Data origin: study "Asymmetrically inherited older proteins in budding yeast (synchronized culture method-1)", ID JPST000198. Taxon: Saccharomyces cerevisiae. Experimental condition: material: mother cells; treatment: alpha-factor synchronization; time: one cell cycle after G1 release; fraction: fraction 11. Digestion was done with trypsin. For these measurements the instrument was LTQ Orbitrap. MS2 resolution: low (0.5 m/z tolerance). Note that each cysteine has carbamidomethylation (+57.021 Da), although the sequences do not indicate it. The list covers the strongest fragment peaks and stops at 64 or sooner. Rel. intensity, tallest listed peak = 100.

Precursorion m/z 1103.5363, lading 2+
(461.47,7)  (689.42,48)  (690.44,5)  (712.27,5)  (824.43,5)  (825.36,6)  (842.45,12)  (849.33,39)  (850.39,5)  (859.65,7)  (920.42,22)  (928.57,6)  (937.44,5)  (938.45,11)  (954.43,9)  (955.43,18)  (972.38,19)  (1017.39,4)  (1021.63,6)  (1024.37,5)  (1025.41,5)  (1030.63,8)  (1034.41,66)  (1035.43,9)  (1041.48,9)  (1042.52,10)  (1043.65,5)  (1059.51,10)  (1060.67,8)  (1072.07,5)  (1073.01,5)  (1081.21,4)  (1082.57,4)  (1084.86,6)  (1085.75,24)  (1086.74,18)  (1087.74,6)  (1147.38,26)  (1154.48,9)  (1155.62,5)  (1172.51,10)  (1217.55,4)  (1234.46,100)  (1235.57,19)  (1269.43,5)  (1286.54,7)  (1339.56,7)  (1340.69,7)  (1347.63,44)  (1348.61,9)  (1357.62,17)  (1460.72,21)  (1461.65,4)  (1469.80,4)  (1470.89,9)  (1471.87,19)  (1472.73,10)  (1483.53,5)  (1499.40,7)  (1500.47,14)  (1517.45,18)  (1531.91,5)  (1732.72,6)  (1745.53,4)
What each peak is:
m/z 689.42: y6
m/z 690.44: y6+i
m/z 842.45: b8-NH3
m/z 849.33: y7
m/z 850.39: y7+i
m/z 920.42: y8
m/z 954.43: b9-H2O
m/z 955.43: b9-NH3
m/z 972.38: b9
m/z 1017.39: y9-NH3
m/z 1034.41: y9
m/z 1035.43: y9+i
m/z 1041.48: b10-H2O
m/z 1042.52: b10-NH3
m/z 1043.65: b10-NH3+i
m/z 1059.51: b10
m/z 1060.67: b10+i
m/z 1147.38: y10
m/z 1154.48: b11-H2O
m/z 1172.51: b11
m/z 1217.55: y11-NH3
m/z 1234.46: y11
m/z 1235.57: y11+i
m/z 1286.54: b12
m/z 1339.56: b13-H2O
m/z 1347.63: y12
m/z 1348.61: y12+i
m/z 1357.62: b13
m/z 1460.72: y13
m/z 1461.65: y13+i
m/z 1732.72: y16
Top candidate: LNDMSNALLSLNACPMSQVK
Confidence in the match: confident
Modifications: only the fixed ones; Molecular formula: C91H156N26O31S3; Theoretical neutral mass: 2205.0592 Da; Precursor mass error: -0.5 ppm; Protein match: Protein BCH1 (BCH1, Q05029); Measured neutral mass: 2205.058 Da; Residues the ladder does not order: L1-M4, S5-A7, P15-K20